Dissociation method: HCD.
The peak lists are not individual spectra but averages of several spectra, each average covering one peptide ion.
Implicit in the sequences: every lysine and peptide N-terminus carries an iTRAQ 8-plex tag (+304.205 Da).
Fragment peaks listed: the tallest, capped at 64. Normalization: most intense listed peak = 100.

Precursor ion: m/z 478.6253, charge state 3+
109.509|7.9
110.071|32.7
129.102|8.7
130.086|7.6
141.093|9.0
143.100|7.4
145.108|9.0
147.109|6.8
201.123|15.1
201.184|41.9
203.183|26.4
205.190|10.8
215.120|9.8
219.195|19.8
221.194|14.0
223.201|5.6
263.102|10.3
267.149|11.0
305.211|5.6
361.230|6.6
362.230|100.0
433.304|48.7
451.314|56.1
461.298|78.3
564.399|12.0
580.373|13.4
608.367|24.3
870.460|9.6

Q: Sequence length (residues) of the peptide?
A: It has 7 residues.

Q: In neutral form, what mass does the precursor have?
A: It comes to 1432.854 Da, via (m/z − 1.00728) × 3.

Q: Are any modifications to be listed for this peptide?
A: The answer is no.

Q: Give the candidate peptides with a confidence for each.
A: GVFFDIK (firm, 99%)

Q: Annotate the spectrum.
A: 263.102 = int FD, 305.211 = tag ion, 362.230 = b1, 433.304 = a2, 451.314 = y1, 461.298 = b2, 564.399 = y2, 580.373 = a3, 608.367 = b3, 870.460 = b5

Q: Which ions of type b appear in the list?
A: b1, b2, b3 and b5.

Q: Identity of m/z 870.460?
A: The peak at m/z 870.460 belongs to b5, i.e. the first 5 residues (GVFFD), charge 1+.

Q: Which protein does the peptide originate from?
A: Probable ATP synthase 24 kDa subunit, mitochondrial (At2g21870, Q9SJ12), residues 49 to 55.